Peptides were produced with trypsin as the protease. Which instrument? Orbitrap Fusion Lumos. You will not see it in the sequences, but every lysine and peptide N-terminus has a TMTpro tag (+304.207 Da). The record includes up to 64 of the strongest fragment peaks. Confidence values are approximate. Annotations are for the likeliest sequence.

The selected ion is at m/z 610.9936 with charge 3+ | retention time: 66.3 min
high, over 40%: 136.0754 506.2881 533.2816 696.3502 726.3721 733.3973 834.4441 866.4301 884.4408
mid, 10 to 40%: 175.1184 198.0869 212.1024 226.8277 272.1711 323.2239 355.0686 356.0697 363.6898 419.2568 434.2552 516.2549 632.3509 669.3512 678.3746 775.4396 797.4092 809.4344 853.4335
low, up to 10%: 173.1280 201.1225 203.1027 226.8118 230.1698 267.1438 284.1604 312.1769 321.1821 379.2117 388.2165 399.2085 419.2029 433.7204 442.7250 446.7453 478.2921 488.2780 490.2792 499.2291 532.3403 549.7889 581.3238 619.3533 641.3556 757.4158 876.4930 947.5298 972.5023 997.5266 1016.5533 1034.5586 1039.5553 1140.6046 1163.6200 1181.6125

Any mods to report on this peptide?
The answer is no.

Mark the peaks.
136.08 Y immonium | 173.13 internal SL-CO | 175.12 y1 | 201.12 internal SL | 203.10 internal TT | 212.10 internal PN | 267.14 y4^2+ | 419.20 y3-NH3 | 419.26 b1 | 478.29 a2 | 488.28 b2-H2O | 506.29 b2 | 516.25 y4-NH3 | 533.28 y4 | 632.35 y5 | 641.36 a3 | 669.35 b3 | 726.37 b4 | 733.40 y6 | 797.41 b5 | 834.44 y7 | 866.43 b6-H2O | 884.44 b6 | 947.53 y8 | 997.53 b7 | 1016.55 y9-H2O | 1034.56 y9 | 1181.61 b9-H2O

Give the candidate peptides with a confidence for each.
1) NSYGASLTTVPNFR	0.99

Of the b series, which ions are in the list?
b1, b2, b3, b4, b5, b6 and b7.

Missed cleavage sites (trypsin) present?
No.